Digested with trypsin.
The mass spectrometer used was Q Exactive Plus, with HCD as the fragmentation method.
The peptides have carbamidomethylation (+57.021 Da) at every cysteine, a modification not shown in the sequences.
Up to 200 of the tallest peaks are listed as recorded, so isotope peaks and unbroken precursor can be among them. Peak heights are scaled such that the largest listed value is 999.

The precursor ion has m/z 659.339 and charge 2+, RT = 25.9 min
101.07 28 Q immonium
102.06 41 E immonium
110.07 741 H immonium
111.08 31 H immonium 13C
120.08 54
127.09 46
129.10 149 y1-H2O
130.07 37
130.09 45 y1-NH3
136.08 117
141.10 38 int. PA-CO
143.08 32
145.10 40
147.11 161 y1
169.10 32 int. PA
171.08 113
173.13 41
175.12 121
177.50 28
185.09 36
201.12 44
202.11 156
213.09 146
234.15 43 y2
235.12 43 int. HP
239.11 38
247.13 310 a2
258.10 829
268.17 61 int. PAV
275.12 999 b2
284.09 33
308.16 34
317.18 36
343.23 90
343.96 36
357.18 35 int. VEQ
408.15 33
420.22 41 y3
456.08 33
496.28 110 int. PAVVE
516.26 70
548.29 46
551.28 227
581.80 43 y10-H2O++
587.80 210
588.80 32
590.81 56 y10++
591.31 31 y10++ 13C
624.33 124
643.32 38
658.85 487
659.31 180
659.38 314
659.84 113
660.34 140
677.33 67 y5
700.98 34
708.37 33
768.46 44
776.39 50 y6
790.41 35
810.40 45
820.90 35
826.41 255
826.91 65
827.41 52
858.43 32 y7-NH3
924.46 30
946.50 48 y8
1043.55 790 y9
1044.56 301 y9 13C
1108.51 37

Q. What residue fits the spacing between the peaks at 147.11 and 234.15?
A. Taking the difference yields 87.04, in agreement with serine (S), residue mass 87.03.

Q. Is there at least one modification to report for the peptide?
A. Modifications to report: none.

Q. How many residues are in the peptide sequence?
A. It contains 11 residues.

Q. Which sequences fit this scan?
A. HHPAVVEQWSK
Conf.: 0.99
Alternatives: none found